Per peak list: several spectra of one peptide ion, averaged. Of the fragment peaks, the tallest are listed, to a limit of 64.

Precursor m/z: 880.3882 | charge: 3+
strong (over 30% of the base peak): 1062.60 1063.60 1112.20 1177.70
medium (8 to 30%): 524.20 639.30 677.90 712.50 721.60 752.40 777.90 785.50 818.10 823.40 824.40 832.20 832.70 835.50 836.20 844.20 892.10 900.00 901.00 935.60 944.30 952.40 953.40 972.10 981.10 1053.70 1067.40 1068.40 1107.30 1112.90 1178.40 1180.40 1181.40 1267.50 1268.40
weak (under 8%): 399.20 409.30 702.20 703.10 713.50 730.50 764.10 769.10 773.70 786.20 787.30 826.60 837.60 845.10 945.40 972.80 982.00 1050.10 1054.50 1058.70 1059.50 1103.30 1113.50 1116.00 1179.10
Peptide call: EGVMVYC[Carbamidomethyl]HTTGHSIDEALDDYAR, 99%
Share of listed intensity explained: 66%
Bonds covered: 16 of 22
Protein: Starvation-sensing protein RspA (rspA, P38104)
Protein positions: 115-137
Order not fixed by the main ion series: E1-V3, G11-H12, Y21-R23
Peaks accounted for: b4-H2O 399.20 | y3 409.30 | y4 524.20 | y5 639.30 | b12-H2O++ 677.90 | b13++ 730.50 | y6 752.40 | b14-H2O++ 777.90 | y20+++ 785.50 | y7 823.40 | y7 iso1 824.40 | y15++ 832.70 | b15-H2O++ 835.50 | b15++ 844.20 | b16-H2O++ 900.00 | y16++ 901.00 | b17-H2O++ 935.60 | b17++ 944.30 | y8 952.40 | y8 iso1 953.40 | y17++ 981.10 | b19++ 1058.70 | y18++ 1062.60 | y9 1067.40 | y9 iso1 1068.40 | y19++ 1112.20 | b20++ 1116.00 | y20++ 1177.70 | b10 1178.40 | y10 1180.40 | y10 iso1 1181.40 | y11 1267.50 | y11 iso1 1268.40

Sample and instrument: Sampled organism(s): Escherichia coli. Precursor fragmentation: CID. The fragment scans are low resolution (about ±0.5 m/z).